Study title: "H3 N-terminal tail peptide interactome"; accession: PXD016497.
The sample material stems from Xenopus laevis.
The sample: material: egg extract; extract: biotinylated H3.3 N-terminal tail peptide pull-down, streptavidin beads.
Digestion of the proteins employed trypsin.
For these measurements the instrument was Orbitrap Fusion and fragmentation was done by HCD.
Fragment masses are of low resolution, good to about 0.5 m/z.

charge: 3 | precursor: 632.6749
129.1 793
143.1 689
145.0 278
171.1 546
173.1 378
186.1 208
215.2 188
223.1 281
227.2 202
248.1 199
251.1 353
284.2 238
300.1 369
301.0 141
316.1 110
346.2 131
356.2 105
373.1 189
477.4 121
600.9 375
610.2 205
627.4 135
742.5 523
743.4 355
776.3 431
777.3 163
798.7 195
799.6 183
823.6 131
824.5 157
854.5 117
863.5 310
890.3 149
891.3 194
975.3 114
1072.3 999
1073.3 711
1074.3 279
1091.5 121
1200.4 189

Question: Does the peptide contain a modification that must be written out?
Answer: Negative.

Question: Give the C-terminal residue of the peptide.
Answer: Proline (P)

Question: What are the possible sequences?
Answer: AVEIGLIKPTESAEREGP
Conf.: 0.99

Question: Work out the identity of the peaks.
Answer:
- a2, 143.1
- b2, 171.1
- y2, 173.1
- y3-H2O, 284.2
- b3, 300.1
- y7(2+), 373.1
- y11(2+), 600.9
- y14(2+), 742.5
- b8, 824.5
- y16-H2O(2+), 854.5
- y16(2+), 863.5
- b17(2+), 891.3
- y9, 975.3
- y10, 1072.3
- y10 iso1, 1073.3
- y11, 1200.4